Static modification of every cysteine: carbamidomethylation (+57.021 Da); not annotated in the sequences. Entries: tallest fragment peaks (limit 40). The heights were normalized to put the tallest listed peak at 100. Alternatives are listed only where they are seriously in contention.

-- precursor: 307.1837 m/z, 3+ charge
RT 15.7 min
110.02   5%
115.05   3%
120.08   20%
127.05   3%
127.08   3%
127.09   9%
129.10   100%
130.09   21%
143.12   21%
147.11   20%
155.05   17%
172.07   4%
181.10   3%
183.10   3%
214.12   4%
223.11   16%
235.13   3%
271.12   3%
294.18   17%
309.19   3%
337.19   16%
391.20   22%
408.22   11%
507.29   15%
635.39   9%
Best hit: NGIKVNFK - near certain, 99%
Modified residues: none; Molecular formula: C42H70N12O11; Monoisotopic mass: 918.5287 Da; Matched intensity: 74%; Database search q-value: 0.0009; Source protein: Green fluorescent protein (GFP, P42212); Location: 159-166; Neutral mass: 918.529 Da; Residues whose order the peaks leave open: N1-G2
Labelled peaks:
| m/z | ion |
|---|---|
| 120.08 | immonium F |
| 129.10 | y1-H2O |
| 130.09 | y1-NH3 |
| 147.11 | y1 |
| 155.05 | b2-NH3 |
| 172.07 | b2 |
| 214.12 | int. VN |
| 294.18 | y2 |
| 391.20 | y3-NH3 |
| 408.22 | y3 |
| 507.29 | y4 |
| 635.39 | y5 |

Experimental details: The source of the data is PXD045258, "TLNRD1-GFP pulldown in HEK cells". Sample: Homo sapiens. Enzyme: trypsin. Recorded with HCD fragmentation (instrument: Orbitrap Fusion Lumos).